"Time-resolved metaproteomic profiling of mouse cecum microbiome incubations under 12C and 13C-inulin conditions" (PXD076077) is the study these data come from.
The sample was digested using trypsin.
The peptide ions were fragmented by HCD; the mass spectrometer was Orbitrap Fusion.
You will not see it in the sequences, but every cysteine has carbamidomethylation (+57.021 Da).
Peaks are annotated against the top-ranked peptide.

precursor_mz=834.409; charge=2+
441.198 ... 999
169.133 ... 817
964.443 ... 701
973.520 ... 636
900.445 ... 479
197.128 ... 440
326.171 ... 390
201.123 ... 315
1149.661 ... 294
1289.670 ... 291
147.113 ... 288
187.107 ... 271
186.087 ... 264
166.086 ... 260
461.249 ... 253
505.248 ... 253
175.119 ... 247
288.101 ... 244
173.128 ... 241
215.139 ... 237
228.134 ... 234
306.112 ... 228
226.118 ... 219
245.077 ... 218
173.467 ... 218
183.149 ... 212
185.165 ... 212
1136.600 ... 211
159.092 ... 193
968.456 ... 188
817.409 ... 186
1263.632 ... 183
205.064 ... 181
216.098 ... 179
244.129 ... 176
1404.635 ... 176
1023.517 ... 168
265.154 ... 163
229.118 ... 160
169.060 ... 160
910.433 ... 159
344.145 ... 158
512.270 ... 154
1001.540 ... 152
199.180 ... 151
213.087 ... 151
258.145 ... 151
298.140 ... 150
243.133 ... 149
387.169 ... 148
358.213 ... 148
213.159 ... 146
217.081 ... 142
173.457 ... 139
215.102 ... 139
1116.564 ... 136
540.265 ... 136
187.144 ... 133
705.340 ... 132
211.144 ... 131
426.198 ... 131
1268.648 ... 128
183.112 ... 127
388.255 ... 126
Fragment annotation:
147.113,y1
159.092,immonium W
205.064,b2
258.145,y2-NH3
288.101,b3-H2O
306.112,b3
387.169,b4-H2O
461.249,y3
1001.540,y8
1116.564,y9
1263.632,y10
Top candidate: GM[Oxidation]TVFDGLQEIWQK (90%)
Mods: oxidation on M2
Backbone bonds with an ion: 7 of 13